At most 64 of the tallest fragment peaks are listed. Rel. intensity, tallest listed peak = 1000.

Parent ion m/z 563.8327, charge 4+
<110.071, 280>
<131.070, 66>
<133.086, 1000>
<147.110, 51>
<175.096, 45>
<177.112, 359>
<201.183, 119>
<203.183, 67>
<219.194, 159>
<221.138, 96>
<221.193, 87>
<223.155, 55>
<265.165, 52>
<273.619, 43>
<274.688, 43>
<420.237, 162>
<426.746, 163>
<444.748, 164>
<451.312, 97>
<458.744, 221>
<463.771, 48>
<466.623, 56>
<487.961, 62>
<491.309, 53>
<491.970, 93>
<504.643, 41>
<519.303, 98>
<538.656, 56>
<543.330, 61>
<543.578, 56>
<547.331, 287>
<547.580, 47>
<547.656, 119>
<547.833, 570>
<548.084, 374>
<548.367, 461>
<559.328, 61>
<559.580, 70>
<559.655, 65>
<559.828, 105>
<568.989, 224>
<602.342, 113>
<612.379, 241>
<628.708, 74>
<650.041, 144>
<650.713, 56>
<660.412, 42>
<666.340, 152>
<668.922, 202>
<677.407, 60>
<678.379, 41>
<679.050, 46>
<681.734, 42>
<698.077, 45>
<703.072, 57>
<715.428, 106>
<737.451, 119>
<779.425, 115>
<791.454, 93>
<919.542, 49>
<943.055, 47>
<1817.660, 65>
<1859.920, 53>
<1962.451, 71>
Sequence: [iTRAQ8plex]-DVM[Oxidation]IHLK[iTRAQ8plex]NEPK[iTRAQ8plex] - confident
Elemental formula: C79[13C]21H170N25[15N]3O27S
Mass error: -4.9 ppm
Share of listed intensity explained: 50%
Observed mass: 2251.302 Da
Residues whose order the peaks leave open: none
Fragment matches: immonium H = 110.071, y_2++ = 274.688, b_1 = 420.237, y_1 = 451.312, b_5++ = 458.744, b_7+++ = 487.961, a_2 = 491.309, y_7+++ = 491.970, b_2 = 519.303, parent-CH4SO++++ = 547.833, parent-CH4SO++++ M+1 = 548.084, y_2 = 548.367, parent-H2O++++ = 559.328, parent-NH3++++ = 559.580, parent-NH3++++ M+1 = 559.828, b_9+++ = 568.989, b_3-CH4SO = 602.342, y_5++ = 612.379, b_3 = 666.340, y_6++ = 668.922, y_3 = 677.407, b_4-CH4SO = 715.428, y_7++ = 737.451, b_4 = 779.425, y_4 = 791.454

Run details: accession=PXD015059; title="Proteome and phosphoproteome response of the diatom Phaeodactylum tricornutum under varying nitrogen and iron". Sample origin: Phaeodactylum tricornutum. Data were collected on LTQ Orbitrap Velos.